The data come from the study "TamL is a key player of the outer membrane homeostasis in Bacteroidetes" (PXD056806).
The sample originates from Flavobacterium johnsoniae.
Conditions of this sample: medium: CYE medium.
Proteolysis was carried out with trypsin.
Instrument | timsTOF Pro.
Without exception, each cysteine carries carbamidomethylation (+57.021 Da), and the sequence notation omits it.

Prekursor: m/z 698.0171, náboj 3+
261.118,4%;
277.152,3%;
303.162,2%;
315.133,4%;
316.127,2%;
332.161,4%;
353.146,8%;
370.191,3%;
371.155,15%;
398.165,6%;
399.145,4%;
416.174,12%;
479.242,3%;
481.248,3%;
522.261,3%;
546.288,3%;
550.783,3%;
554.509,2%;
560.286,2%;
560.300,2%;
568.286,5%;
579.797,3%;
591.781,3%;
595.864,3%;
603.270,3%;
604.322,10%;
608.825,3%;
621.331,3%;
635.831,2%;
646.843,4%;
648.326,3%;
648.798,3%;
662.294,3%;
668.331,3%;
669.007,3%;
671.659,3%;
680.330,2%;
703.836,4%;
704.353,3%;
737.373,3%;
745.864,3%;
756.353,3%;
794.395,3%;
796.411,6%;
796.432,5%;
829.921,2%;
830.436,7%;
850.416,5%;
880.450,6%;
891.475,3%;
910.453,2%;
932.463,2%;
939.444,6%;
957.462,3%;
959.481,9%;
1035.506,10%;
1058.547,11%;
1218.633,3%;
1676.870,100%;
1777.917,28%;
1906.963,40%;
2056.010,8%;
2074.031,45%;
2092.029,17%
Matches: {"ANETPTALHTVYTFSPQSK": 0.45}
Measured neutral mass: 2091.029 Da
Ion assignments: 315.133: b3; 332.161: internal FSP; 398.165: b4-H2O; 399.145: b4-NH3; 416.174: b4; 479.242: y8²⁺; 546.288: y5; 568.286: b11²⁺; 621.331: internal PTALHT; 704.353: y12²⁺; 794.395: y7; 829.921: y15-H2O²⁺; 830.436: y15-NH3²⁺; 880.450: y16-H2O²⁺; 939.444: y8-H2O; 957.462: y8; 1676.870: y15; 1777.917: y16; 1906.963: y17; 2092.029: precursor